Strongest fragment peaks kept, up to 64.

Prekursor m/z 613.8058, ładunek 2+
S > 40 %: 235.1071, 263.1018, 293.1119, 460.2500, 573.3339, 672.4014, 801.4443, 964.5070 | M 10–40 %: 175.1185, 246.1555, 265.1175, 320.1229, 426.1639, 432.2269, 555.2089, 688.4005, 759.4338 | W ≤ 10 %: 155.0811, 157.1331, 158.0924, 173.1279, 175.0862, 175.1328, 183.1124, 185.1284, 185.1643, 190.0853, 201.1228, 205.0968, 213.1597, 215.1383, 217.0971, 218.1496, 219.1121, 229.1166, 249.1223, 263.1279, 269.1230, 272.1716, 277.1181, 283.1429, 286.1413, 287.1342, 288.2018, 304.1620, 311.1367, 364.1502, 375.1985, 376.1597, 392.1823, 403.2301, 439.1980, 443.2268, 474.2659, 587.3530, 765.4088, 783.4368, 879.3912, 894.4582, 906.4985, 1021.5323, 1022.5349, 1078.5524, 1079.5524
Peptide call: DFYEVLGVER
P(correct): 0.99
Elemental formula: C56H83N13O18
Theoretical neutral mass: 1225.5979 Da
Backbone bonds with an ion: 8 of 9
Precursor neutral mass: 1225.597 Da
Annotated peaks: 158.0924 [y1-NH3], 175.1185 [y1], 185.1643 [VL-CO internal], 201.1228 [EV-CO internal], 213.1597 [VL internal], 229.1166 [EV internal], 235.1071 [a2], 263.1018 [b2], 265.1175 [YE-CO internal], 283.1429 [FY-CO internal], 286.1413 [GVE internal], 287.1342 [y2-NH3], 293.1119 [YE internal], 304.1620 [y2], 311.1367 [FY internal], 392.1823 [YEV internal], 403.2301 [y3], 426.1639 [b3], 443.2268 [y4-NH3], 460.2500 [y4], 555.2089 [b4], 573.3339 [y5], 672.4014 [y6], 783.4368 [y7-H2O], 801.4443 [y7], 964.5070 [y8]

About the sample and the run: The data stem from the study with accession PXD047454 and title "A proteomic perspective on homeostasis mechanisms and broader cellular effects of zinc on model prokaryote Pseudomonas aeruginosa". The sample material stems from Pseudomonas aeruginosa PAO1. The sample: material: cells; medium: M9 minimal medium; time: 16 h (mid-log phase). Digestion of the proteins employed trypsin. MS/MS acquired on Q Exactive.